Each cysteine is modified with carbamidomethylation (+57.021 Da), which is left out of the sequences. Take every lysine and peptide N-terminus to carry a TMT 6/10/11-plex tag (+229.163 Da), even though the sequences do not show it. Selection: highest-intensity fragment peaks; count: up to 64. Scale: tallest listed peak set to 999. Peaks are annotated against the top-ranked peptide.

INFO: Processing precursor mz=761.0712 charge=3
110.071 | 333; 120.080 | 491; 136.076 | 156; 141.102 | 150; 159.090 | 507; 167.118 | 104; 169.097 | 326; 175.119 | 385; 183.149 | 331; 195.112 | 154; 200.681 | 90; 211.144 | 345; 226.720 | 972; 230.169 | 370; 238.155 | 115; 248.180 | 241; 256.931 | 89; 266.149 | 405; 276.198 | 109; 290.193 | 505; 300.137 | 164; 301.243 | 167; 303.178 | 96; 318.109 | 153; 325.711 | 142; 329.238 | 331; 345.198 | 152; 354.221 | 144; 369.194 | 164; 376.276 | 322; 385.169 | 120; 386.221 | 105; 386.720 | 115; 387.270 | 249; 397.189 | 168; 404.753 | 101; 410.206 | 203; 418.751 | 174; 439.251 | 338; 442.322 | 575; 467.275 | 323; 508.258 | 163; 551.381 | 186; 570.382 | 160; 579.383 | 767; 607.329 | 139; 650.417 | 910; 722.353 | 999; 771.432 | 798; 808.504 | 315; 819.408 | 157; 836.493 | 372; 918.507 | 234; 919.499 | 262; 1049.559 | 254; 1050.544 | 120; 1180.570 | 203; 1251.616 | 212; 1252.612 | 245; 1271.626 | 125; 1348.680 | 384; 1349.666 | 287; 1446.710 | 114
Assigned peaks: 175.119 -> y1 +R, 387.270 -> y3 +IV, 771.432 -> y7, 386.221 -> y7++, 918.507 -> y8 +F, 1180.570 -> y10 +MM, 1251.616 -> y11 +A, 1348.680 -> y12 +P, 329.238 -> b1 +V, 442.322 -> b2 +L, 579.383 -> b3 +H, 290.193 -> b3++, 650.417 -> b4 +A, 325.711 -> b4++, 836.493 -> b5 +W, 418.751 -> b5++, 467.275 -> b6++ +P, 301.243 -> a1, 551.381 -> a3, 808.504 -> a5, 141.102 -> int(PA-CO), 167.118 -> int(PP-CO), 169.097 -> int(PA), 195.112 -> int(PP), 266.149 -> int(PPA), 300.137 -> int(PAM), 385.169 -> int(PATD), 397.189 -> int(PPAM), 508.258 -> int(LHAW), 110.071 -> immonium H, 120.080 -> immonium F, 159.090 -> immonium W, 230.169 -> cleaved tag, 919.499 -> y8 isotope, 1252.612 -> y11 isotope, 1349.666 -> y12 isotope
Candidate: VLHAWPPAMMFPATDIVR (99%)
Modified residues: only the fixed ones | Formula: C104[13C]4H166N25[15N]O24S2 | Precursor error: -8.6 ppm | Intensity explained: 65% | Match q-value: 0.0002 | Source protein: Transducin family protein / WD-40 repeat family protein (AXX17_At3g20060, A0A178VD49) | Taxon: Arabidopsis thaliana | Observed mass: 2280.192 Da | Order not fixed by the main ion series: P12-D15, I16-V17

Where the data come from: Sample species: Arabidopsis thaliana. Experimental condition: material: whole seedlings. Protease for the digest: trypsin. The fragmentation method was HCD, and the measurements were made on Q Exactive.